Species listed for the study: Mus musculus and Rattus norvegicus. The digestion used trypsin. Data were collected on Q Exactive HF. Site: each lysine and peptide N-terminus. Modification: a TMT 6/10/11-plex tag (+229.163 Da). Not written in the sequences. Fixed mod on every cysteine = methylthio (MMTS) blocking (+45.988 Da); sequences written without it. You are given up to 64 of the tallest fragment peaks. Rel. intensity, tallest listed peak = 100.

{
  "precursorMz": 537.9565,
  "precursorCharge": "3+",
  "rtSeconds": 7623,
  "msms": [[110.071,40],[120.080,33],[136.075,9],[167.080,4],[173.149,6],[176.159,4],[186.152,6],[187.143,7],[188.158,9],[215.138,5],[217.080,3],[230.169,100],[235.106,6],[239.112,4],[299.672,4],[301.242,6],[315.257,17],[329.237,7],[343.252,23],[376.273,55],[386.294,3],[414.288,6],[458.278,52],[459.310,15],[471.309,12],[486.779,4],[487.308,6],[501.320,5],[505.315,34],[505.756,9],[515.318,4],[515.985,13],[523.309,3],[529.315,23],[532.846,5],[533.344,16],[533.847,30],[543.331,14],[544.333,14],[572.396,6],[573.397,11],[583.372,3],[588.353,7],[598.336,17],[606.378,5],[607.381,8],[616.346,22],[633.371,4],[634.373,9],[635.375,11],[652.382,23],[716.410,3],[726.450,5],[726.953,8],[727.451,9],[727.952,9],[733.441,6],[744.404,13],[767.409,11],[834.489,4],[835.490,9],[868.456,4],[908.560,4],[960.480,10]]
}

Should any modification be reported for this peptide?
No, none.

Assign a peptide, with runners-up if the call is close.
IDASQTDFEK - 99%

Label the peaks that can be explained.
120.080 imm. F | 217.080 internal TD | 230.169 intact tag | 315.257 a1 | 343.252 b1 | 376.273 y1 | 458.278 b2 | 487.308 y2-H2O | 501.320 a3 | 505.315 y2 | 529.315 b3 | 588.353 a4 | 598.336 b4-H2O | 616.346 b4 | 634.373 y3-H2O | 652.382 y3 | 716.410 a5 | 744.404 b5 | 767.409 y4 | 868.456 y5 | 960.480 b7